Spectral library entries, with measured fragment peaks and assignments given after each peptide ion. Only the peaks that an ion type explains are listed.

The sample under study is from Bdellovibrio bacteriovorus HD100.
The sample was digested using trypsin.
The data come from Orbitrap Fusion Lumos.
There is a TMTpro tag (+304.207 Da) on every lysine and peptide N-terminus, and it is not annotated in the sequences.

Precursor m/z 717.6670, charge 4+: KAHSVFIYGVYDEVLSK
136.075 14 imm Y
245.076 11 internal-DE
305.215 6 whole tag
344.887 10 b4+++
377.909 13 b5+++
426.932 29 b6+++
451.319 72 y1+
464.627 15 b7+++
464.960 15 b7+++ isotope
516.826 14 b4++
537.988 44 b9+++
566.360 31 b5++
639.894 100 b6++
651.437 48 y3+
663.707 9 b12+++
664.039 12 b12+++ isotope
696.436 68 b7++
750.503 7 y4+
777.972 13 b8++
778.472 18 b8++ isotope
806.478 46 b9++
806.980 65 b9++ isotope
856.012 28 b10++
995.055 11 b12++
995.563 21 b12++ isotope
1059.578 7 b13++
Assignment confidence: 0.99

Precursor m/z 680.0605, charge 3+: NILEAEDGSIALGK
201.087 5 internal-EA
242.077 4 internal-DGS-H2O
243.134 2 internal-LE
245.076 2 internal-ED
260.088 1 internal-DGS
284.087 2 internal-EDG-H2O
302.098 2 internal-EDG
305.214 3 whole tag
316.113 8 internal-AED
373.134 3 internal-AEDG
419.257 7 b1+
445.156 4 internal-EAED
451.320 23 y1+
504.346 4 a2+
508.341 100 y2+
532.340 33 b2+
621.424 37 y3+
645.425 37 b3+
692.461 36 y4+
746.470 2 a4+
774.467 55 b4+
805.548 4 y5+
827.494 2 b5-H2O+
845.503 29 b5+
956.536 1 b6-H2O+
974.547 15 b6+
1089.571 7 b7+
1146.592 5 b8+
1205.634 2 a9+
1215.616 39 b9-H2O+
1233.627 12 b9+
1417.747 1 b11+
Assignment confidence: 0.99

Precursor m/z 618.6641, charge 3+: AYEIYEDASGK
136.076 46 imm Y
227.067 2 internal-ED-H2O
245.077 2 internal-ED
265.118 6 internal-YE-CO
293.113 12 internal-YE
298.191 2 y3++
305.214 5 whole tag
348.257 2 a1+
376.252 15 b1+
390.129 2 internal-YED-H2O
391.225 3 y5++
408.140 16 internal-YED
451.320 27 y1+
508.341 44 y2+
511.321 2 a2+
539.314 13 b2+
577.363 2 y3-H2O+
595.374 45 y3+
640.365 6 a3+
666.409 10 y4+
668.358 89 b3+
753.447 10 a4+
763.427 6 b4-H2O+
781.441 100 b4+
892.468 2 y6-H2O+
910.483 3 y6+
916.506 3 a5+
944.504 13 b5+
1073.546 3 b6+
1188.578 3 b7+
Assignment confidence: 0.99

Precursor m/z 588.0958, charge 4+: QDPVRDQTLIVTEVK
203.102 6 internal-TE-CO
231.098 5 internal-TE
305.215 3 whole tag
451.320 57 y1+
548.299 20 b2+
550.390 35 y2+
572.307 9 b7++
613.826 9 b8-H2O++
622.830 54 b8++
679.372 100 b9++
679.431 8 y3+
735.914 55 b10++
780.479 10 y4+
785.448 11 b11++
826.968 8 b12-H2O++
835.978 5 b12++
900.493 4 b13++
Assignment confidence: 0.99